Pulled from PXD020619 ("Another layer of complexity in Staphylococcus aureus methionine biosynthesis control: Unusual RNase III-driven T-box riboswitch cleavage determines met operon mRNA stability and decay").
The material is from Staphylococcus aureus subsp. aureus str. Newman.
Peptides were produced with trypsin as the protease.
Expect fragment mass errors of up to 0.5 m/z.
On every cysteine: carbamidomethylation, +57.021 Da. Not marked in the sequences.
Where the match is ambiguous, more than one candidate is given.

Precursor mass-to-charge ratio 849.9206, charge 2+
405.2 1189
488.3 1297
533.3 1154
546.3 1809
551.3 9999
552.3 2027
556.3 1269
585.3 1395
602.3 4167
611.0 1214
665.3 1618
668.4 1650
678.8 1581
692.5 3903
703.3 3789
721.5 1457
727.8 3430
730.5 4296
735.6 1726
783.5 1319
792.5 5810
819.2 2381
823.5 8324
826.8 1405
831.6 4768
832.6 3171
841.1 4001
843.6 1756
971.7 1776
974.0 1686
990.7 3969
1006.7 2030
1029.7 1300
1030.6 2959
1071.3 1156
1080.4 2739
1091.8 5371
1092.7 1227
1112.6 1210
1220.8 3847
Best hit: DEAYETFLKNEIAR
Estimated probability: 99%
Modifications: none; Mass error: +0.3 ppm; Bond coverage: 9 of 13; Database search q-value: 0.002; Organism: Staphylococcus aureus; Specificity: one end was not made by the enzyme
Peak annotations: y4 at 488.3; y5 +N at 602.3; y6 +K at 730.5; y7 +L at 843.6; y8 +F at 990.7; y9 +T at 1091.8; y9++ at 546.3; y10 +E at 1220.8; y10++ at 611.0; y11++ +Y at 692.5; y13++ +EA at 792.5; y13-H2O++ at 783.5; precursor-H2O++ at 841.1; y9 isotope at 1092.7